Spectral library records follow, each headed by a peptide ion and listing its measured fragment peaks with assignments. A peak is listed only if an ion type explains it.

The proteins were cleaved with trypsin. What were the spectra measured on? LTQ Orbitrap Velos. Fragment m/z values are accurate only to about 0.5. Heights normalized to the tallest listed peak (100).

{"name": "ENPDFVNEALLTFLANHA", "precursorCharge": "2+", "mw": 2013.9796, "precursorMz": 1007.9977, "peaks": {"395.4": [2, "y4-NH3"], "412.4": [6, "y4"], "438.3": [7, "b4-H2O"], "525.4": [9, "y5"], "526.3": [4, "y5 M+1"], "603.4": [4, "b5"], "672.5": [20, "y6"], "673.5": [8, "y6 M+1"], "684.3": [15, "b6-H2O"], "702.5": [8, "b6"], "756.5": [8, "y7-NH3"], "757.5": [4, "y7-NH3 M+1"], "773.5": [46, "y7"], "774.5": [14, "y7 M+1"], "799.5": [4, "b7-NH3"], "886.7": [100, "y8 or y16(2+)"], "927.4": [12, "b8-H2O"], "982.6": [6, "y9-NH3"], "1053.6": [3, "y10-NH3"], "1070.7": [20, "y10"], "1071.7": [14, "y10 M+1"], "1111.7": [9, "b10-H2O"], "1129.7": [5, "b10"], "1130.7": [3, "b10 M+1"], "1199.8": [11, "y11"], "1200.9": [4, "y11 M+1"], "1225.7": [8, "b11-NH3"], "1242.8": [12, "b11"], "1243.8": [7, "b11 M+1"], "1313.8": [35, "y12"], "1314.8": [26, "y12 M+1"], "1325.8": [5, "b12-H2O"], "1412.9": [9, "y13"], "1413.9": [7, "y13 M+1"], "1473.8": [4, "b13-NH3"], "1560.0": [4, "y14"], "1603.9": [3, "b14"]}}
Match confidence: very high, 99%